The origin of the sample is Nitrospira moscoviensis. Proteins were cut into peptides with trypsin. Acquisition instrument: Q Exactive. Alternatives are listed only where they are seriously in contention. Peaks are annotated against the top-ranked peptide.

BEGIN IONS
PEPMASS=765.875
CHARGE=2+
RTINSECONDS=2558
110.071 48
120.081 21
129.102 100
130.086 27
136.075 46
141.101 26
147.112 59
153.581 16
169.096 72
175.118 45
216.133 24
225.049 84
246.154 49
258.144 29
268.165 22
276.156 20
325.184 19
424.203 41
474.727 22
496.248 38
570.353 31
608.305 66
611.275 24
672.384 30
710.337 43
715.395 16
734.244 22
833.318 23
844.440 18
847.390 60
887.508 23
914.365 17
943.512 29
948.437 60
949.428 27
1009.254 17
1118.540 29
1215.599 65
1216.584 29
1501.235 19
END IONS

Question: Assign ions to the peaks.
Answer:
175.118	y1
246.154	y2
496.248	y4
611.275	y5
710.337	y6
847.390	y7
424.203	y7++
948.437	y8
474.727	y8++
1118.540	y10
1215.599	y11
608.305	y11++
141.101	int. PA-CO
169.096	int. PA
268.165	int. PAV
110.071	immonium H
136.075	immonium Y

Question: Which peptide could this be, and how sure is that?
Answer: SDIPAVTHVDYSAR (very strong)

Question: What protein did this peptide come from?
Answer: Carbamoyltransferase (NITMOv2_0344, A0A0K2G849), residues 515 to 528.

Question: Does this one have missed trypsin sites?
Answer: Count: 0.